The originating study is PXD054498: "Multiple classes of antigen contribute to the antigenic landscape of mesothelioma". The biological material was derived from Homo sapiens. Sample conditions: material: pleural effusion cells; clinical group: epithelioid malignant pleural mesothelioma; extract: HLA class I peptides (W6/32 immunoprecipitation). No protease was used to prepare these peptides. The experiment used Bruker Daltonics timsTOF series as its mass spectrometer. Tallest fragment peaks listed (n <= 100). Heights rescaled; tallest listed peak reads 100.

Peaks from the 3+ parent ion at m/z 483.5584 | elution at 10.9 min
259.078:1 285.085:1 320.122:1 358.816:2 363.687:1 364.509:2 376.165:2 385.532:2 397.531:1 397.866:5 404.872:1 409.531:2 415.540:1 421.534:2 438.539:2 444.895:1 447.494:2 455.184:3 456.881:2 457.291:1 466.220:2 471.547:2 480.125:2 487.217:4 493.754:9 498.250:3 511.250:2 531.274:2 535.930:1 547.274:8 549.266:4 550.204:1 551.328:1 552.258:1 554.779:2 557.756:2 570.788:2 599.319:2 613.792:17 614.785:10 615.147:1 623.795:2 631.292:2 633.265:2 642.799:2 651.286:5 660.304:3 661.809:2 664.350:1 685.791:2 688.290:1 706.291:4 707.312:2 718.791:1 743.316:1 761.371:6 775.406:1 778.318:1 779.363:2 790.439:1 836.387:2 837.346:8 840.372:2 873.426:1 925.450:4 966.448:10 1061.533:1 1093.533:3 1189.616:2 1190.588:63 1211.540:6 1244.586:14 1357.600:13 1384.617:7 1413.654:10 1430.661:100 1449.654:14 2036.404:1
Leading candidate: EEPKKMTREDW
How sure: very strong
Mods: none
Error: -16.0 ppm
Share of listed intensity explained: 30%
Cleavages seen: 7 of 10
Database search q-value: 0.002
Fragment annotation: 1190.588 -> y9, 613.792 -> b10-H2O^2+, 1244.586 -> b10, 837.346 -> y6, 547.274 -> y8^2+, 706.291 -> y5, 1093.533 -> y8, 660.304 -> y10^2+, 466.220 -> b4-H2O, 397.531 -> y9^3+, 320.122 -> y2, 688.290 -> y5-H2O